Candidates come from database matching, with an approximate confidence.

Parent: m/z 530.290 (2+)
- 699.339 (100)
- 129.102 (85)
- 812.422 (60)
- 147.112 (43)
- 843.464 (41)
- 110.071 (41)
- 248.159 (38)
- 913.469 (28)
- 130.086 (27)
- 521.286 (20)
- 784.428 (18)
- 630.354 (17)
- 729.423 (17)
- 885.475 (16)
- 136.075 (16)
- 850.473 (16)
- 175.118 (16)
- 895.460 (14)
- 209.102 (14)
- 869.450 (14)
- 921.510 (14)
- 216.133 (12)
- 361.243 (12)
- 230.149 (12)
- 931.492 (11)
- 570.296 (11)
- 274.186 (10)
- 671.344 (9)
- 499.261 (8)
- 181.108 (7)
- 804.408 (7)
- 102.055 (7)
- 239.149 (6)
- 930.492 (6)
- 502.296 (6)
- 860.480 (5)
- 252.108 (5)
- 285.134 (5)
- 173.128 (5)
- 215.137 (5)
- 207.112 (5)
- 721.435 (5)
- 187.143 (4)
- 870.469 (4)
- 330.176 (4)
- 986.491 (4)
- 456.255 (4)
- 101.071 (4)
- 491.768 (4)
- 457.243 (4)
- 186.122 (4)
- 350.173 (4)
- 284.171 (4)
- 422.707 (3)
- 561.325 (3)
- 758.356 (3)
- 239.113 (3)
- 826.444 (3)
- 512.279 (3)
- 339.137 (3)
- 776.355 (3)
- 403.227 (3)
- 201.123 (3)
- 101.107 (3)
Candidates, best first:
  VRNEAELTK, probability 0.99
Chemical formula: C44H78N14O16 | Theoretical neutral mass: 1058.5720 Da | Intensity explained: 61% | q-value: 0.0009 | Taxon: Vibrio cholerae | Specificity: one end was not made by the enzyme
Matched peaks:
- 699.339 (100) b6
- 129.102 (85) y1-H2O
- 812.422 (60) b7
- 147.112 (43) y1
- 843.464 (41) ?
- 110.071 (41) ?
- 248.159 (38) y2
- 913.469 (28) b8
- 130.086 (27) y1-NH3
- 521.286 (20) precursor-H2O++
- 784.428 (18) a7
- 630.354 (17) ?
- 729.423 (17) ?
- 885.475 (16) a8
- 136.075 (16) ?
- 850.473 (16) ?
- 175.118 (16) ?
- 895.460 (14) b8-H2O
- 209.102 (14) ?
- 869.450 (14) ?
- 921.510 (14) ?
- 216.133 (12) ?
- 361.243 (12) y3
- 230.149 (12) y2-H2O
- 931.492 (11) ?
- 570.296 (11) b5
- 274.186 (10) ?
- 671.344 (9) a6
- 499.261 (8) b4
- 181.108 (7) ?
- 804.408 (7) y7
- 102.055 (7) imm. E
- 239.149 (6) b2-NH3
- 930.492 (6) ?
- 502.296 (6) ?
- 860.480 (5) ?
- 252.108 (5) ?
- 285.134 (5) ?
- 173.128 (5) ?
- 215.137 (5) internal LT
- 207.112 (5) ?
- 721.435 (5) ?
- 187.143 (4) internal LT-CO
- 870.469 (4) ?
- 330.176 (4) ?
- 986.491 (4) ?
- 456.255 (4) ?
- 101.071 (4) ?
- 491.768 (4) ?
- 457.243 (4) b8++
- 186.122 (4) ?
- 350.173 (4) b6++
- 284.171 (4) ?
- 422.707 (3) ?
- 561.325 (3) y5
- 758.356 (3) ?
- 239.113 (3) ?
- 826.444 (3) ?
- 512.279 (3) ?
- 339.137 (3) ?
- 776.355 (3) ?
- 403.227 (3) ?
- 201.123 (3) ?
- 101.107 (3) imm. K

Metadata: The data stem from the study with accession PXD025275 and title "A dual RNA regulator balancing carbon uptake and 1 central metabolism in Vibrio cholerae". Sample organism: Vibrio cholerae O1 biovar El Tor str. N16961. The sample: material: cell lysate immunoprecipitate; genotype: wild type with SPA-tagged vcdP over-expression plasmid; treatment: anti-FLAG pull-down; medium: LB; time: mid-log phase. Cleavage enzyme: trypsin. Instrument and fragmentation method: Q Exactive Plus, HCD.